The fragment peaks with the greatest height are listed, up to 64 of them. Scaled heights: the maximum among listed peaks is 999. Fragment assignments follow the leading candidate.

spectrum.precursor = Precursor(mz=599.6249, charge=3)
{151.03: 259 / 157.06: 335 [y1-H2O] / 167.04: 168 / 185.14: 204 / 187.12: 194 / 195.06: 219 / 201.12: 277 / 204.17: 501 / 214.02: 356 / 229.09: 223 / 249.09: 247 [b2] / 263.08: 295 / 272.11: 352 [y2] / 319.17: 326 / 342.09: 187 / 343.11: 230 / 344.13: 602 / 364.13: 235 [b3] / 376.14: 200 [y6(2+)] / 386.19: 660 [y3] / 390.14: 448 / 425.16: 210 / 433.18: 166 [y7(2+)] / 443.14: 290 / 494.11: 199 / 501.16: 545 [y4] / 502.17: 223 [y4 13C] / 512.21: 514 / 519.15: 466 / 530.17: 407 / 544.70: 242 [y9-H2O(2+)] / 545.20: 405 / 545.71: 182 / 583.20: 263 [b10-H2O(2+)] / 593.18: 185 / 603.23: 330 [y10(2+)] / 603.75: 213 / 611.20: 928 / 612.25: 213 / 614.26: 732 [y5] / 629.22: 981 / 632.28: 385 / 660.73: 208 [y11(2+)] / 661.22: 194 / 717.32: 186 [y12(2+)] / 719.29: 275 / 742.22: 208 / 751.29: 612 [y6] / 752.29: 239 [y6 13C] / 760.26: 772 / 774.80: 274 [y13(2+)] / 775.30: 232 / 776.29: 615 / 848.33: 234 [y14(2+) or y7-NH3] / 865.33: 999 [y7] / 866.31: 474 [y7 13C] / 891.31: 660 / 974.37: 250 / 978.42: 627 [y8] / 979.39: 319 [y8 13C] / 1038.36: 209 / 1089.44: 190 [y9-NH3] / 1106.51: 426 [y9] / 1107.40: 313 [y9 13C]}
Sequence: TM[Oxidation]DLDVQINHLDNPR, 0.99
PTMs: oxidation on M2 | Chemical formula: C74H121N23O27S | Theoretical neutral mass: 1795.8523 Da | Precursor mass error: +0.3 ppm | Intensity explained: 42% | Backbone bonds with an ion: 12 of 14 | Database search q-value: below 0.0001 | From protein: UDP-sulfoquinovose synthase (Tery_0398, Q119G0) | Location: 317-331 | Protein's organism: Trichodesmium erythraeum | Measured neutral mass: 1795.853 Da | Order taken from the database: T1-M2, P14-R15

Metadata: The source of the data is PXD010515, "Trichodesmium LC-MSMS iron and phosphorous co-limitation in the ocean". Source species: Trichodesmium erythraeum IMS101. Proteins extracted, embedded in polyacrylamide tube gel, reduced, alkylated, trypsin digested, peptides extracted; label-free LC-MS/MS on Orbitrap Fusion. Proteins were cut into peptides with trypsin. The data come from Orbitrap Fusion. MS2 resolution: low (0.5 m/z tolerance).